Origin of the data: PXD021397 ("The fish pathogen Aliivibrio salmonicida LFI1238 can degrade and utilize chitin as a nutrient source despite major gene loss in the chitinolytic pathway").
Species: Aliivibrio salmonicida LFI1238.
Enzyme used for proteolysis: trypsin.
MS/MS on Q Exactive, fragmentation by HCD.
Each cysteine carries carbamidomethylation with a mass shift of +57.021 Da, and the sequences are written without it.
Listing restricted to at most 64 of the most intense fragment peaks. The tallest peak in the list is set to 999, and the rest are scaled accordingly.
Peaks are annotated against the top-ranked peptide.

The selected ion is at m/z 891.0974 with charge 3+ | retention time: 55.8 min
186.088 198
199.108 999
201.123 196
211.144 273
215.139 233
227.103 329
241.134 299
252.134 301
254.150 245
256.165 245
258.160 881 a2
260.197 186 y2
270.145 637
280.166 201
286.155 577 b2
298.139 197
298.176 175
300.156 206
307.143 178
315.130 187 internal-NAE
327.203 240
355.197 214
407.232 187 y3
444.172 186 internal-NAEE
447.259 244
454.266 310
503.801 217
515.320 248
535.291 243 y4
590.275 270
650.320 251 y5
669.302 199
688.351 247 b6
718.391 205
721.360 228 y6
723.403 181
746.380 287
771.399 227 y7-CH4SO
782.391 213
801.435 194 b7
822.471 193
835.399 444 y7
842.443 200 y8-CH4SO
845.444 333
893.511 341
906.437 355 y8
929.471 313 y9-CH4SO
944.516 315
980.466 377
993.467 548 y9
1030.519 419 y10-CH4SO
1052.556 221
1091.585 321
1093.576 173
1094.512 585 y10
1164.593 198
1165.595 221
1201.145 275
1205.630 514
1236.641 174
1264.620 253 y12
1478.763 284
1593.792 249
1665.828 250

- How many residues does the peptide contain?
  24 amino acid residues.

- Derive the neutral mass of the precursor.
  Subtract 1.00728 from the m/z and multiply the result by 3: 2670.270 Da.

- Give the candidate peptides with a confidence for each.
    WVLSAMINAEEYGITSANADQM(ox)LK 99%
Further peaks fit a co-eluting peptide: TPAPTVGVVALADSSVNFVVRPWCK/3 at m/z 890.81, with b2 (199.108) | b3 (270.145) | y2 (307.143) | y4 (590.275) | b8 (723.403) | y5 (746.380) | b9 (822.471) | y6 (845.444) | b10 (893.511) | y7 (944.516) | y8 (1091.585) | y9 (1205.630) | y12 (1478.763) | y13 (1593.792)